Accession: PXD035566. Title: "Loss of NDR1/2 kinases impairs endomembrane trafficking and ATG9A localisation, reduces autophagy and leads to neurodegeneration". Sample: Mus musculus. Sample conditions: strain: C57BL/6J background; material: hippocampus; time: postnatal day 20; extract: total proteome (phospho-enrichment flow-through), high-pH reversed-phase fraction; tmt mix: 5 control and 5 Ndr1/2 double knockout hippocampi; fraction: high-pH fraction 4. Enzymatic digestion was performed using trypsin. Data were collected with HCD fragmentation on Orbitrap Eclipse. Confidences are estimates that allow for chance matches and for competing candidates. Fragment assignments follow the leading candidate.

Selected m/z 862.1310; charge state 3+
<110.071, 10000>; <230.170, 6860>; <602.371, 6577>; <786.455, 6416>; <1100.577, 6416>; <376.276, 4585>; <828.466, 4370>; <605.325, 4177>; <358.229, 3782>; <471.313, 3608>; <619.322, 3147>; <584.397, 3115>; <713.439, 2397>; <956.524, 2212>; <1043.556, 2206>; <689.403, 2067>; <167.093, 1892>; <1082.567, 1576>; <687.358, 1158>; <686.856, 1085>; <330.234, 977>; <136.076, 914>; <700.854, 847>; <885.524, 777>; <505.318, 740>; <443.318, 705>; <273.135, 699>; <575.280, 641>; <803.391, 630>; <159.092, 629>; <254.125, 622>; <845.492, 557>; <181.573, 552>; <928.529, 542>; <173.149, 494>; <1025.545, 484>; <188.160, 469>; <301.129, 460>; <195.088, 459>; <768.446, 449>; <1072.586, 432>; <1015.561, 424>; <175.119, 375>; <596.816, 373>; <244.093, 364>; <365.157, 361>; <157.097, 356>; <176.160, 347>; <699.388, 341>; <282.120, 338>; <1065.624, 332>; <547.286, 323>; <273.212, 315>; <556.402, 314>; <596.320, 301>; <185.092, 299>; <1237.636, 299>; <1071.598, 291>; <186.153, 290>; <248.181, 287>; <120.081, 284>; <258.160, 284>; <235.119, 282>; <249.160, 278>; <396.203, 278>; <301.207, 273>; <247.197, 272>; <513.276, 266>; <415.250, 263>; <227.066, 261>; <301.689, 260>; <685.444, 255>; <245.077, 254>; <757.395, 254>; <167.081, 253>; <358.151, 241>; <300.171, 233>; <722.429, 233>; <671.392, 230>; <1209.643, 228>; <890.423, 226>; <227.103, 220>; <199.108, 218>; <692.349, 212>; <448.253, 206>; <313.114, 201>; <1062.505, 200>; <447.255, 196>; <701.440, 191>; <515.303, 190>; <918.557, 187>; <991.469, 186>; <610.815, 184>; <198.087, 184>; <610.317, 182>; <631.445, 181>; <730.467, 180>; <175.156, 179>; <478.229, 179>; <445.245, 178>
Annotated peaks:
mz,ion
376.276,y1+ +K[+229.1629]
505.318,y2+ +E
602.371,y3+ +P
301.689,y3++
689.403,y4+ +S
786.455,y5+ +P
885.524,y6+ +V
1071.598,y7+ +W
358.229,b1+ +[+229.1629]-Q
471.313,b2+ +I
584.397,b3+ +I
713.439,b4+ +E
828.466,b5+ +D
956.524,b6+ +Q
1043.556,b7+ +S
1100.577,b8+ +G
1237.636,b9+ +H
619.322,b9++
700.854,b10++ +Y
757.395,b11++ +I
671.392,y4-H2O+
768.446,y5-H2O+
1025.545,b7-H2O+
1082.567,b8-H2O+
610.317,b9-H2O++
610.815,b9-NH3++
330.234,a1+
443.318,a2+
556.402,a3+
685.444,a4+
928.529,a6+
1015.561,a7+
1072.586,a8+
1209.643,a9+
157.097,int(PS-CO)
167.081,int(PS-H2O)
167.093,int(GH-CO)
185.092,int(PS)
195.088,int(GH)
199.108,int(PE-CO)
227.066,int(ED-H2O)
227.103,int(PE)
244.093,int(DQ)
245.077,int(ED)
273.135,int(HY-CO)
282.120,int(SGH)
300.171,int(IW)
301.129,int(HY)
358.151,int(GHY)
110.071,Imm-H
136.076,Imm-Y
159.092,Imm-W
230.170,cleaved tag
Peptide matches: {"[+229.1629]-QIIEDQSGHYIWVPSPEK[+229.1629]": 0.99}
PTMs: a TMT 6/10/11-plex tag on the N-terminus and a TMT 6/10/11-plex tag on K18 | Chemical formula: C113[13C]8H184N26[15N]2O34 | Bonds covered: 17 of 17 | Protein's organism: Mus musculus | Measured neutral mass: 2583.371 Da
Probably co-isolated: [+229.1629]-ANC[+57.0215]IDSTASAEAVFASEVRK[+229.1629], 3+, precursor 862.12. Ions: b2+ 415.250, b3+ 575.280, y3+ 631.445, b5+ 803.391, b6+ 890.423, y6+ 918.557, b7+ 991.469, b8+ 1062.505, y7+ 1065.624